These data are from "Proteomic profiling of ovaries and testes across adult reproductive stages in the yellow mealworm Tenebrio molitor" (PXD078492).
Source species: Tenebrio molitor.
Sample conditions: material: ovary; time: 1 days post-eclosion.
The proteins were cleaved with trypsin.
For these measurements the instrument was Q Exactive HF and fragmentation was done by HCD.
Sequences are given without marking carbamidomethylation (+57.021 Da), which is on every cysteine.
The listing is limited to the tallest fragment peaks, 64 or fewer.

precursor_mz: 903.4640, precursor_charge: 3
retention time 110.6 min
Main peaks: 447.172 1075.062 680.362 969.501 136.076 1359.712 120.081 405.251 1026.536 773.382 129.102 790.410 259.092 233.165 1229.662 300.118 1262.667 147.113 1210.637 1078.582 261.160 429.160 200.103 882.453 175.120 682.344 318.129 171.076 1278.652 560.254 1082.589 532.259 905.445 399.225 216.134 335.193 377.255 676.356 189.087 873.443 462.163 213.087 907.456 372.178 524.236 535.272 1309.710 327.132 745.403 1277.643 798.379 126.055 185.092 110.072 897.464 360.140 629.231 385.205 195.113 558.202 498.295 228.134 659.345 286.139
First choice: STEEIPPPLPSSNPPSPVTVFAESTK
Certainty: secure
Alternatives: none in contention
Calculated mass: 2707.3592 Da
Mass error: +4.0 ppm
Bonds covered: 13 of 25
From protein: Uncharacterized protein (GEV33_013945, A0A8J6L5X4)
Protein positions: 326-351
Precursor neutral mass: 2707.370 Da
Stretches of unproven order: S1-T2, P7-N13, P15-S16, P17-V18, T19-V20, A22-E23, S24-T25
Explained peaks: 120.081 [immonium F], 129.102 [y1-H2O], 147.113 [y1], 171.076 [b2-H2O], 185.092 [int PS], 189.087 [b2], 195.113 [int PP], 259.092 [int EE], 300.118 [b3-H2O], 318.129 [b3], 335.193 [y3], 360.140 [int TEE], 372.178 [int EEI], 405.251 [int IPPP], 429.160 [b4-H2O], 447.172 [b4], 532.259 [a5], 535.272 [y5], 560.254 [b5], 680.362 [y13++], 682.344 [y6], 882.453 [y8], 897.464 [precursor-H2O+++], 969.501 [y19-NH3++], 1026.536 [y20++], 1075.062 [y21++], 1078.582 [y10], 1262.667 [y12], 1359.712 [y13]
Another precursor seems to contribute: VDGILVQLPVPEGVSER, 2+, precursor 904.00. Ions: 175.120 [y1], 385.205 [b4], 498.295 [b5], 773.382 [y7], 1082.589 [y10], 1210.637 [y11], 1309.710 [y12]